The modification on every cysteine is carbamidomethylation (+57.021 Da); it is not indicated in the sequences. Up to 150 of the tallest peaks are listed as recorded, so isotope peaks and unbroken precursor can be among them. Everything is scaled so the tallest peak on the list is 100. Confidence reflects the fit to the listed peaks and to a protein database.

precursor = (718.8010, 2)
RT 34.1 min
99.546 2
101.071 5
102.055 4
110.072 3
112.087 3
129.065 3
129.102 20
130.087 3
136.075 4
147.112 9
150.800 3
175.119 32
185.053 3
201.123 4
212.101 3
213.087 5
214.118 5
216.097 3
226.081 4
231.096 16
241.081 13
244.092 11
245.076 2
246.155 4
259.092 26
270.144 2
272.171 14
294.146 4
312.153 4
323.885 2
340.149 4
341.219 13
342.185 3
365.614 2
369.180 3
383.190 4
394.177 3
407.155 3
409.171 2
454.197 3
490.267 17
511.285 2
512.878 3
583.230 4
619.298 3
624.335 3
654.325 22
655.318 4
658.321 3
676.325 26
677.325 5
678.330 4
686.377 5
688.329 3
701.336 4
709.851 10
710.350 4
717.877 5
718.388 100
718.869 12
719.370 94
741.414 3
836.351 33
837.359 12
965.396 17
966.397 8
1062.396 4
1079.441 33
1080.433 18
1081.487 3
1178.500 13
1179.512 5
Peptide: EEVNECGESLDR
Posterior probability: 0.99
Lower-ranked matches: none found
Precursor mass error: -0.8 ppm; Bonds covered: 8 of 11; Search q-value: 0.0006; Taxon: Mus musculus; Measured neutral mass: 1435.587 Da; Stretches of unproven order: S9-D11
Peak annotations:
- a1, 102.055
- imm(R-NH3), 112.087
- y1, 175.119
- int. SL, 201.123
- int. VN, 214.118
- int. NE-CO, 216.097
- int. NE-H2O, 226.081
- a2, 231.096
- b2-H2O, 241.081
- int. NE, 244.092
- b2, 259.092
- b3-H2O, 340.149
- b4-H2O, 454.197
- y4, 490.267
- b5-H2O, 583.230
- y5, 619.298
- y6-H2O, 658.321
- y6, 676.325
- y6 isotope, 677.325
- y6 2nd isotope, 678.330
- y7, 836.351
- y7 isotope, 837.359
- y8, 965.396
- y8 isotope, 966.397
- y9, 1079.441
- y10, 1178.500
- y10 isotope, 1179.512

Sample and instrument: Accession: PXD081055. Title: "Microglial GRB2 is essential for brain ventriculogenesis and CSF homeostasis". Source species: Mus musculus. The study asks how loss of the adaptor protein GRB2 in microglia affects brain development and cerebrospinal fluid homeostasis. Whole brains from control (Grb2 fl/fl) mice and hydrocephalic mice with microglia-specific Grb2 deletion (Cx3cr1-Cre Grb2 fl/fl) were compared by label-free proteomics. The digestion used trypsin. Measured on Q Exactive Plus (HCD).